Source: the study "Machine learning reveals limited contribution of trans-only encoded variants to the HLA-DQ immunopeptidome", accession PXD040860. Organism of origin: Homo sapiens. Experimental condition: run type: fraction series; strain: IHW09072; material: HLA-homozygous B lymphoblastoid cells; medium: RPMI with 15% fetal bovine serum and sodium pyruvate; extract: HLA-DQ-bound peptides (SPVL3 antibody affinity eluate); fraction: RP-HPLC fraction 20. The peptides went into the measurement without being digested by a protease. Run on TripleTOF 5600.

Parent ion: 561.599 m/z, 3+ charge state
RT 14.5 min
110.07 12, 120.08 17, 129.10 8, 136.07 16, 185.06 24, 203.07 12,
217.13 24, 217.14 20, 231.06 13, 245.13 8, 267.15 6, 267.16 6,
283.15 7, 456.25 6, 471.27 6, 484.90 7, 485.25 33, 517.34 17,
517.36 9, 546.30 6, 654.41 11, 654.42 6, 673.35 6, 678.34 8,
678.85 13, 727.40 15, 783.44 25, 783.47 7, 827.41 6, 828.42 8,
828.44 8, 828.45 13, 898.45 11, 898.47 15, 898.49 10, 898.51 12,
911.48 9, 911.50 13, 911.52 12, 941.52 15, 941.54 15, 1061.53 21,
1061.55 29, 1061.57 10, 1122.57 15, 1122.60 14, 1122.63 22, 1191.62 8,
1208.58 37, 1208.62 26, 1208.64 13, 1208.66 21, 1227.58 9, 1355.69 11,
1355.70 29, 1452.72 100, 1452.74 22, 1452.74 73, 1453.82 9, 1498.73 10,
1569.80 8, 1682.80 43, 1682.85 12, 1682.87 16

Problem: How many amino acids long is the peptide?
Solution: Residues: 13.

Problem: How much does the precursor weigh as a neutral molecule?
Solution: Computed: 1681.775 Da. Method: (m/z − 1.00728) × 3.

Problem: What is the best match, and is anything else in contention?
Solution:
  DDPFFYDEHTLRK, high

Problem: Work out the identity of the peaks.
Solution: 517.34 (y(4)) | 654.41 (y(5)) | 783.44 (y(6)) | 898.47 (y(7)) | 1061.53 (y(8)) | 1208.62 (y(9)) | 1355.69 (y(10)) | 678.34 (y(10)^2) | 1452.72 (y(11)) | 231.06 (b(2)) | 129.10 (y(1)-18) | 203.07 (a(2)) | 1682.80 (precursor) | 110.07 (H immonium) | 120.08 (F immonium) | 136.07 (Y immonium) | 678.85 (y(10)^2+i)

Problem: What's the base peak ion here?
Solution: m/z 1452.72, ion y(11), the last 11 residues (PFFYDEHTLRK), charge 1+.

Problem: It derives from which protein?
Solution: FXYD domain-containing ion transport regulator 5 (FXYD5, Q96DB9), residues 132 to 144.

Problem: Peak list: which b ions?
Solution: b2.